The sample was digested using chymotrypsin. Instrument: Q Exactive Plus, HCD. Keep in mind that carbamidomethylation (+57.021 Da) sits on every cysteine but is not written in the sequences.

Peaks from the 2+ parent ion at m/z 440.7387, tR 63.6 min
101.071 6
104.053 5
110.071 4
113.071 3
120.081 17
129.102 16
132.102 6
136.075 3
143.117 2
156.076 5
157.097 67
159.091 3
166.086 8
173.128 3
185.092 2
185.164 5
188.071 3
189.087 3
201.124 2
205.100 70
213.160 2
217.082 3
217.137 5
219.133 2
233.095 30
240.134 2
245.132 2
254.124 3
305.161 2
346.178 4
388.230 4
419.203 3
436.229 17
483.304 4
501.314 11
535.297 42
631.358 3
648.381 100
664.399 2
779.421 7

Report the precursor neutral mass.
Applying (m/z − 1.00728) × 2 yields 879.463 Da.

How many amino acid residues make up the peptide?
It contains 7 residues.

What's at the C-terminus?
F, that is, phenylalanine.

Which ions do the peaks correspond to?
104.053 (imm. M), 120.081 (imm. F), 166.086 (y1), 185.164 (internal LV-CO), 205.100 (a2), 213.160 (internal LV), 217.137 (internal ML-CO), 233.095 (b2), 245.132 (internal ML), 305.161 (y2-NH3), 346.178 (b3), 419.203 (y3-NH3), 436.229 (y3), 483.304 (internal LVNR), 535.297 (y4), 631.358 (y5-NH3), 648.381 (y5), 779.421 (y6)

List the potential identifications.
TMLVNRF (confident)

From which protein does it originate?
Mitofusin-2 (MFN2, O95140), residues 550 to 556.

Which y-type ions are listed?
y1, y3, y4, y5 and y6.

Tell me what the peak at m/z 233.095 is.
m/z 233.095 is due to b2, that is, the first 2 residues (TM), charge 1+.